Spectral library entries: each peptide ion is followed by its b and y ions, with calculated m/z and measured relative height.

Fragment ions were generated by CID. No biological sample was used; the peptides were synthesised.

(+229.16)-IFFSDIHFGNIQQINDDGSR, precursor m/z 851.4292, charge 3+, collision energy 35
• 319.172 = 20 "y3"
• 343.254 = 5 "b1"
• 434.199 = 16 "y4"
• 490.323 = 5 "b2"
• 545.300 = 33 "b7++"
• 549.226 = 6 "y5"
• 618.834 = 21 "b8++"
• 630.302 = 1 "y11++"
• 637.391 = 5 "b3"
• 647.345 = 16 "b9++"
• 663.269 = 29 "y6"
• 704.367 = 47 "b10++"
• 724.423 = 4 "b4"
• 732.347 = 9 "y13++"
• 760.909 = 58 "b11++"
• 776.353 = 23 "y7"
• 800.877 = 29 "y14++"
• 824.938 = 26 "b12++"
• 839.450 = 100 "b5"
• 888.967 = 20 "b13++"
• 904.412 = 20 "y8"
• 914.932 = 1 "y16++"
• 945.509 = 23 "b14++"
• 952.534 = 57 "b6"
• 958.448 = 2 "y17++"
• 1002.531 = 8 "b15++"
• 1032.470 = 38 "y9"
• 1060.044 = 26 "b16++"
• 1089.593 = 17 "b7"
• 1105.517 = 8 "y19++"
• 1117.558 = 40 "b17++"
• 1145.555 = 13 "y10"
• 1146.068 = 8 "b18++"
• 1189.584 = 5 "b19++"
• 1236.661 = 2 "b8"
• 1259.597 = 10 "y11"
• 1293.683 = 1 "b9"
• 1316.619 = 34 "y12"
• 1463.687 = 25 "y13"
• 1520.810 = 2 "b11"

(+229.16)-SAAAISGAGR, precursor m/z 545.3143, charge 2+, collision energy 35
• 175.119 = 18 "y1"
• 232.140 = 2 "y2"
• 303.178 = 2 "y3"
• 316.180 = 2 "y7++"
• 317.202 = 24 "b1"
• 351.698 = 2 "y8++"
• 360.199 = 19 "y4"
• 387.217 = 4 "y9++"
• 388.239 = 22 "b2"
• 447.231 = 21 "y5"
• 459.276 = 33 "b3"
• 530.314 = 100 "b4"
• 560.315 = 15 "y6"
• 631.352 = 28 "y7"
• 643.398 = 54 "b5"
• 702.389 = 37 "y8"
• 730.430 = 32 "b6"
• 773.426 = 42 "y9"
• 787.451 = 20 "b7"
• 858.488 = 28 "b8"
• 915.510 = 30 "b9"

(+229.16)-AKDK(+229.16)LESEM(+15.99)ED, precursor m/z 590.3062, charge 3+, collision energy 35
• 263.087 = 4 "y2"
• 410.123 = 12 "y3"
• 429.302 = 4 "b2"
• 451.297 = 10 "b4++"
• 507.839 = 28 "b5++"
• 539.165 = 4 "y4"
• 544.329 = 2 "b3"
• 572.361 = 100 "b6++"
• 615.877 = 24 "b7++"
• 626.197 = 14 "y5"
• 670.808 = 2 "y9++"
• 680.398 = 59 "b8++"
• 734.856 = 1 "y10++"
• 753.916 = 63 "b9++"
• 755.240 = 31 "y6"
• 868.324 = 1 "y7"
• 901.587 = 1 "b4"

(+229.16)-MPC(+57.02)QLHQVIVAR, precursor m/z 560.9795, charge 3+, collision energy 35
• 175.119 = 7 "y1"
• 229.658 = 4 "y4++"
• 246.156 = 4 "y2"
• 345.224 = 10 "y3"
• 361.211 = 20 "b1"
• 411.751 = 34 "y7++"
• 458.309 = 38 "y4"
• 468.293 = 1 "y8++"
• 498.751 = 45 "b6++"
• 532.322 = 3 "y9++"
• 557.377 = 13 "y5"
• 612.315 = 1 "b8++"
• 612.338 = 33 "y10++"
• 618.294 = 11 "b3"
• 660.864 = 17 "y11++"
• 668.857 = 28 "b9++"
• 685.436 = 100 "y6"
• 718.391 = 14 "b10++"
• 746.353 = 45 "b4"
• 753.910 = 7 "b11++"
• 822.494 = 43 "y7"
• 859.437 = 70 "b5"
• 935.578 = 5 "y8"
• 996.496 = 4 "b6"
• 1063.637 = 1 "y9"

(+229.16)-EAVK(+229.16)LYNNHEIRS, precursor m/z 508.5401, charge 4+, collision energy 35
• 262.151 = 2 "y2"
• 321.172 = 15 "y5++"
• 359.213 = 2 "b1"
• 375.235 = 41 "y3"
• 378.193 = 5 "y6++"
• 430.250 = 4 "b2"
• 435.215 = 3 "y7++"
• 443.792 = 41 "b4++"
• 500.334 = 100 "b5++"
• 509.961 = 2 "b9+++"
• 516.747 = 1 "y8++"
• 529.318 = 2 "b3"
• 552.975 = 40 "b10+++"
• 558.316 = 2 "y12+++"
• 581.865 = 19 "b6++"
• 590.670 = 15 "b11+++"
• 638.887 = 50 "b7++"
• 641.337 = 14 "y5"
• 642.704 = 5 "b12+++"
• 695.908 = 72 "b8++"
• 751.917 = 1 "y10++"
• 755.379 = 7 "y6"
• 869.422 = 3 "y7"

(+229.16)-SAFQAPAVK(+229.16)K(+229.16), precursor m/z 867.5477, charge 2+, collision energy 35
• 317.202 = 6 "b1"
• 376.276 = 12 "y1"
• 388.239 = 9 "b2"
• 500.850 = 11 "y5++"
• 535.308 = 21 "b3"
• 536.368 = 9 "y6++"
• 600.397 = 4 "y7++"
• 663.366 = 53 "b4"
• 673.932 = 10 "y8++"
• 679.913 = 17 "b9++"
• 709.450 = 12 "y9++"
• 733.534 = 24 "y2"
• 734.403 = 66 "b5"
• 831.456 = 4 "b6"
• 832.602 = 9 "y3"
• 902.493 = 9 "b7"
• 903.639 = 6 "y4"
• 1000.692 = 100 "y5"
• 1001.562 = 44 "b8"
• 1071.729 = 36 "y6"
• 1199.788 = 12 "y7"
• 1346.856 = 11 "y8"
• 1358.820 = 10 "b9"
• 1417.893 = 5 "y9"

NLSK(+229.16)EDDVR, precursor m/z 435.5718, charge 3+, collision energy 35
• 175.119 = 14 "y1"
• 228.134 = 11 "b2"
• 274.187 = 16 "y2"
• 315.166 = 8 "b3"
• 317.146 = 5 "y5++"
• 336.716 = 3 "b4++"
• 389.214 = 5 "y3"
• 401.237 = 8 "b5++"
• 458.750 = 5 "b6++"
• 495.775 = 14 "y6++"
• 504.241 = 5 "y4"
• 516.264 = 16 "b7++"
• 539.291 = 100 "y7++"
• 565.798 = 16 "b8++"
• 633.284 = 5 "y5"

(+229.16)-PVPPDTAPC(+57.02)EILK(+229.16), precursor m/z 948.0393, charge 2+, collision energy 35
• 327.223 = 1 "b1"
• 376.276 = 13 "y1"
• 426.291 = 63 "b2"
• 489.360 = 7 "y2"
• 523.344 = 2 "b3"
• 602.444 = 8 "y3"
• 686.871 = 3 "y10++"
• 731.486 = 2 "y4"
• 735.424 = 97 "b5"
• 784.931 = 7 "y12++"
• 836.472 = 5 "b6"
• 891.517 = 3 "y5"
• 907.509 = 19 "b7"
• 988.570 = 32 "y6"
• 1004.561 = 1 "b8"
• 1059.607 = 7 "y7"
• 1160.655 = 58 "y8"
• 1164.592 = 1 "b9"
• 1275.682 = 8 "y9"
• 1293.635 = 6 "b10"
• 1372.734 = 10 "y10"
• 1406.719 = 5 "b11"
• 1469.787 = 100 "y11"
• 1519.803 = 7 "b12"
• 1568.856 = 1 "y12"

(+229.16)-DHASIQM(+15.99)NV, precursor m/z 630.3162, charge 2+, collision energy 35
• 232.129 = 2 "y2"
• 345.197 = 3 "b1"
• 379.165 = 10 "y3"
• 441.238 = 18 "b6++"
• 482.256 = 11 "b2"
• 507.223 = 10 "y4"
• 514.755 = 48 "b7++"
• 553.293 = 14 "b3"
• 571.777 = 100 "b8++"
• 620.307 = 2 "y5"
• 640.325 = 6 "b4"
• 707.339 = 4 "y6"
• 753.409 = 28 "b5"
• 778.376 = 3 "y7"
• 881.468 = 27 "b6"
• 915.435 = 2 "y8"
• 1028.503 = 4 "b7"